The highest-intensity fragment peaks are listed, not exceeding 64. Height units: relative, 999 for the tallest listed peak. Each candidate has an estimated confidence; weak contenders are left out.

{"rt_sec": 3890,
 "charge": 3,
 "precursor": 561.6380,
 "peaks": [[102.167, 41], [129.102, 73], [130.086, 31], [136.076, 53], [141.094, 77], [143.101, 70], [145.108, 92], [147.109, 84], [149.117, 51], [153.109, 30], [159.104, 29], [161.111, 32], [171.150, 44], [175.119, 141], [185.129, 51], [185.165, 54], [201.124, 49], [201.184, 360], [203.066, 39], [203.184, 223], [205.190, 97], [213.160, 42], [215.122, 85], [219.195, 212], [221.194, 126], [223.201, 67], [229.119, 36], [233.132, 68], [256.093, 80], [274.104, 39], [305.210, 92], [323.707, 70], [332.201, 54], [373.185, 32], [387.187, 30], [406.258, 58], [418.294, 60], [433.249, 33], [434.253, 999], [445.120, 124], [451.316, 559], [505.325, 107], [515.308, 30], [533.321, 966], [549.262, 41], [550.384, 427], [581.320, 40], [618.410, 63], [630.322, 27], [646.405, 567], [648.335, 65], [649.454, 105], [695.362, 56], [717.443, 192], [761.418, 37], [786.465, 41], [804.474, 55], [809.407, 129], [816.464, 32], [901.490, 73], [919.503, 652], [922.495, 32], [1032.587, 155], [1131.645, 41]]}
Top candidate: [iTRAQ8plex]-EFNNLLVTGTDR (0.99)
Chemical formula: C66[13C]7H119N20[15N]O24
Share of listed intensity explained: 21%
Cleavages seen: 8 of 11
Identified fragments: 434.253 b(1); 175.119 y(1); 809.407 b(4); 305.210 tag ion; 648.335 y(6); 406.258 a(1); 695.362 b(3); 549.262 y(5); 581.320 b(2); 761.418 y(7); 922.495 b(5); 373.185 y(3)-H2O; 630.322 y(6)-H2O
Further peaks fit a co-eluting peptide: [iTRAQ8plex]-EVLASDLVVK[iTRAQ8plex], 3+, precursor 561.01. Ions: 451.316 y(1); 533.321 b(2); 550.384 y(2); 646.405 b(3); 649.454 y(3); 717.443 b(4); 804.474 b(5); 919.503 b(6); 1032.587 b(7); 1131.645 b(8)

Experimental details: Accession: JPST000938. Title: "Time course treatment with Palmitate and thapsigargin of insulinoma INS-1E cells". The sample was obtained from Rattus rattus. Recorded for this sample: material: INS-1E insulinoma cells; strain: INS-1E. Protein digestion was performed with trypsin. Recorded with HCD fragmentation (instrument: LTQ Orbitrap Velos).